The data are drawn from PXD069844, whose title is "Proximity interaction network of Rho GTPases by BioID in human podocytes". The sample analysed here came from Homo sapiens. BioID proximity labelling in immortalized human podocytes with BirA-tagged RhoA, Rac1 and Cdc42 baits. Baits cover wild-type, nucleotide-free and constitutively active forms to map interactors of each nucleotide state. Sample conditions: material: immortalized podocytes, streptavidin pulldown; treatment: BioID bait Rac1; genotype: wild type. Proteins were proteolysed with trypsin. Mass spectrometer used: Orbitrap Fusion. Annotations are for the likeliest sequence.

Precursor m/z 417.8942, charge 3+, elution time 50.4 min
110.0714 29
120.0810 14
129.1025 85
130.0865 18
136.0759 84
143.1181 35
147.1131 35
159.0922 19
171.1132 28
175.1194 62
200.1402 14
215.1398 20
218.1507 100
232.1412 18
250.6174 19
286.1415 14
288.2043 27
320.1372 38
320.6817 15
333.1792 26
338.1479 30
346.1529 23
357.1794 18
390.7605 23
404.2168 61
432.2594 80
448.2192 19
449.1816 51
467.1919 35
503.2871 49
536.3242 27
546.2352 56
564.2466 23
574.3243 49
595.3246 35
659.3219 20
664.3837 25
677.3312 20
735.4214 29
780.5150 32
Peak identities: 136.0759 [imm Y]; 175.1194 [y1]; 432.2594 [y4]; 595.3246 [y5]
Candidate: KNLEATYGTVR (confidence 90%)
PTMs: none; Chemical formula: C54H90N16O18; Share of listed intensity explained: 19%; Bond coverage: 3 of 10; Protein: Ankyrin repeat domain-containing protein 26 (ANKRD26, Q9UPS8); Species: Homo sapiens; Precursor neutral mass: 1250.661 Da; Stretches of unproven order: K1-T6, G8-V10
Probably mixed in: EAHEPLAVADAK, charge 3, m/z 417.55; its peaks: 147.1131 [y1]; 218.1507 [y2]; 333.1792 [y3]; 338.1479 [b3]; 404.2168 [y4]; 467.1919 [b4]